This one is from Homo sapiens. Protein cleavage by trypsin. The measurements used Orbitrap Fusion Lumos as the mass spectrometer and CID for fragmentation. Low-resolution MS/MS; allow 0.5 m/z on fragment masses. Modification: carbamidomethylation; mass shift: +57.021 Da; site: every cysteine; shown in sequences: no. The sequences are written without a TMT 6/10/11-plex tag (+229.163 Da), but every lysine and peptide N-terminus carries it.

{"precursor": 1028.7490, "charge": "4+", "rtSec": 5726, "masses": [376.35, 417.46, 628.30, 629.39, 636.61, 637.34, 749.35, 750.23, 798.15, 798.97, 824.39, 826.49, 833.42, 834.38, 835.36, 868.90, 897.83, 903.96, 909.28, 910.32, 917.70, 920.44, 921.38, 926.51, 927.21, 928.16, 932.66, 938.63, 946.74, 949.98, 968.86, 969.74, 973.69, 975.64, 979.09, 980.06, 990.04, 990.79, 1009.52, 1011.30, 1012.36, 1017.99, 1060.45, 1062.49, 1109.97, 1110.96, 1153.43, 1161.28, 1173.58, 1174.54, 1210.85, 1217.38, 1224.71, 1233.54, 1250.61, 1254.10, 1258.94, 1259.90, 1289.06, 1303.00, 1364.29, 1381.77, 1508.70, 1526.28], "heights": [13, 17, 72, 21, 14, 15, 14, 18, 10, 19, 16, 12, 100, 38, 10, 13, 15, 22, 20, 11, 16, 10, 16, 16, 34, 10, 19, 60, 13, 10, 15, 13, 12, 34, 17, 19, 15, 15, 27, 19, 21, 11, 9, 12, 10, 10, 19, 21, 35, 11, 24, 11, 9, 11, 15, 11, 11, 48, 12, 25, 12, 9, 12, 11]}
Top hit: AMPVPTTPEFQS(+79.97)PVTTDQPIS(+79.97)PEPITQPSCIK
Posterior probability: 0.40
Other contenders: AMPVPTT(+79.97)PEFQSPVTTDQPIS(+79.97)PEPITQPSCIK 0.35
Positional isomers that this scan does not fully resolve.
What each peak is for the leading candidate:
m/z 376.35: y1
m/z 628.30: b4
m/z 629.39: b4 13C
m/z 826.49: b6
m/z 833.42: y5
m/z 834.38: y5 13C
m/z 927.21: b7
m/z 928.16: b7 13C
m/z 938.63: y14^2
m/z 1060.45: y16^2
m/z 1062.49: y7
m/z 1153.43: b9
m/z 1161.28: y18^2
m/z 1210.85: y19^2
m/z 1258.94: y20^2 or b21-98^2